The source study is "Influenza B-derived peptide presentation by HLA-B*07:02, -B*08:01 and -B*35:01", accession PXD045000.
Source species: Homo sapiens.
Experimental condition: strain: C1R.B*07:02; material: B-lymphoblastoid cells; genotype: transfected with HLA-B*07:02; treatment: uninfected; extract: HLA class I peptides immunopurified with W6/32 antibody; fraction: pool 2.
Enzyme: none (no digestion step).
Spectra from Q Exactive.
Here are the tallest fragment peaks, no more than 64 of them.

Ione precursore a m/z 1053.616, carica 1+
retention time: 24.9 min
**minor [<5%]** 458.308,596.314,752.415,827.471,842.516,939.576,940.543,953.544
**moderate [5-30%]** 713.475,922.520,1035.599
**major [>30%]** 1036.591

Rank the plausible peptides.
NPEVRRAVL, confident, 99%

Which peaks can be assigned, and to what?
458.308 = y4, 596.314 = b5, 713.475 = y6, 752.415 = b6, 842.516 = y7, 922.520 = b8, 939.576 = y8, 1035.599 = p-H2O, 1036.591 = p-NH3

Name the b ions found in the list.
b5, b6 and b8.

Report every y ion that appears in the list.
y4, y6, y7 and y8.